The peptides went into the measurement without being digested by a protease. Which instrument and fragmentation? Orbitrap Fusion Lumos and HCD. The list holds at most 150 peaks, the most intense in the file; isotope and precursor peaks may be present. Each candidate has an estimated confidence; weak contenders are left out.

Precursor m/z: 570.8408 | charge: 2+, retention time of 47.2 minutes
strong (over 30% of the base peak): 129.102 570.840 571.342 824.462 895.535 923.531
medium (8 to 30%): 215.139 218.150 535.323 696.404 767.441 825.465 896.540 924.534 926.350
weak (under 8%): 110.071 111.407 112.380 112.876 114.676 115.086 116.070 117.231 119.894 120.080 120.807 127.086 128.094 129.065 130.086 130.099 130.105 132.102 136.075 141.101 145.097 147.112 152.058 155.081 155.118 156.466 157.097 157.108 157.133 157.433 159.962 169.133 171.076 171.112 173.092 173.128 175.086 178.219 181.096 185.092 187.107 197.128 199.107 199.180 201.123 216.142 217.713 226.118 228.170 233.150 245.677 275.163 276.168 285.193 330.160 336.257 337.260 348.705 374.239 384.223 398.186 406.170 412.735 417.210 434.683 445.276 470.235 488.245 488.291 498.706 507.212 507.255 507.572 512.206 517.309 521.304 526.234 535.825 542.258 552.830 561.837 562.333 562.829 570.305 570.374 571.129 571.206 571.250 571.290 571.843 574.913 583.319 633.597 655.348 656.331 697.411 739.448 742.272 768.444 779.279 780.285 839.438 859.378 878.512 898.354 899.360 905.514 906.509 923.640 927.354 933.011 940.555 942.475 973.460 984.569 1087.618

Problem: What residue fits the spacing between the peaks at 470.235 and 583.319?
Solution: That is a gap of 113.084, so it matches leucine or isoleucine (L/I) (residue mass 113.084).

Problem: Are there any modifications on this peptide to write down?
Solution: No.

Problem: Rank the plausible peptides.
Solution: RPSELLAGVKA, probability 0.99

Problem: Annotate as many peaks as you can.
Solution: 218.150 is y(2) +KA | 374.239 is y(4) +GV | 445.276 is y(5) +A | 984.569 is y(10) | 470.235 is b(4) | 583.319 is b(5) +L | 696.404 is b(6) +L | 348.705 is b(6)^2 | 767.441 is b(7) +A | 384.223 is b(7)^2 | 824.462 is b(8) +G | 412.735 is b(8)^2 | 923.531 is b(9) +V | 201.123 is y(2)-17 | 905.514 is b(9)-18 | 517.309 is b(10)-18^2 | 739.448 is a(7) | 895.535 is a(9) | 561.837 is p-18^2 | 570.840 is p^2 | 129.065 is internal-AG | 129.102 is internal-GV-28 | 157.097 is internal-GV | 185.092 is internal-PS | 228.170 is internal-VK | 285.193 is internal-GVK | 130.105 is internal-GV-28+i | 562.333 is p-18^2+i | 697.411 is b(6)+i | 768.444 is b(7)+i | 825.465 is b(8)+i | 896.540 is a(9)+i | 924.534 is b(9)+i

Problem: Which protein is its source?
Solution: Nck-associated protein 1-like (NCKAP1L, P55160), residues 736 to 746.

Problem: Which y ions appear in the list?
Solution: y2, y4, y5 and y10.

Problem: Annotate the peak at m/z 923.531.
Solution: You are looking at b(9) at m/z 923.531, which corresponds to the first 9 residues (RPSELLAGV), charge 1+.

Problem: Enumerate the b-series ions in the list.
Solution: b4, b5, b6, b7, b8 and b9.